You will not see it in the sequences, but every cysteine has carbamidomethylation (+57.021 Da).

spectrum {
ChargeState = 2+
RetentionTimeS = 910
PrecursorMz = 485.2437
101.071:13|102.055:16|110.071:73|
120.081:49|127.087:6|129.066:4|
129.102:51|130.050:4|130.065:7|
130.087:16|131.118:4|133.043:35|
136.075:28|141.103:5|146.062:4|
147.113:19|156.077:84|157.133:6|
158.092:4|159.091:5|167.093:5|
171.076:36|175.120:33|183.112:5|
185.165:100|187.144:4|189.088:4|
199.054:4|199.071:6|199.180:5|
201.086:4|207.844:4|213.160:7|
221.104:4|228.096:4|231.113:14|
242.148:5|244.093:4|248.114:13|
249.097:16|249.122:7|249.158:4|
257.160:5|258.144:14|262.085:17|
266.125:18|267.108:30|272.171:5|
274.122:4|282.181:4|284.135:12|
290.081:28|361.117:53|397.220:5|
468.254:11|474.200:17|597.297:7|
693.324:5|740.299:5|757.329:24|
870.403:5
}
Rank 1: VLCEALQH
Posterior probability: 0.99
Precursor mass error: -2.2 ppm
Share of listed intensity explained: 52%
Source protein: NACHT, LRR and PYD domains-containing protein 3 (Nlrp3, Q8R4B8)
Protein positions: 757-764
Taxon: Mus musculus
Observed mass: 968.473 Da
Cleavage: one end was not made by the enzyme
Order not fixed by the main ion series: V1-L2
Peak assignments:
- a2, 185.165
- y1, 156.077
- imm H, 110.071
- int(CEA), 361.117
- imm C(cam), 133.043
- y2-17, 267.108
- y6, 757.329
- y2-18, 266.125
- int(LCEA), 474.200
- imm E, 102.055
- imm Q, 101.071
- y2, 284.135
- y4, 468.254
- b2, 213.160
- y5, 597.297
- y3, 397.220
- y6-17, 740.299

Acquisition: The sample was taken from Mus musculus. Digestion was done with trypsin. Instrument: Q Exactive HF; fragmentation: HCD.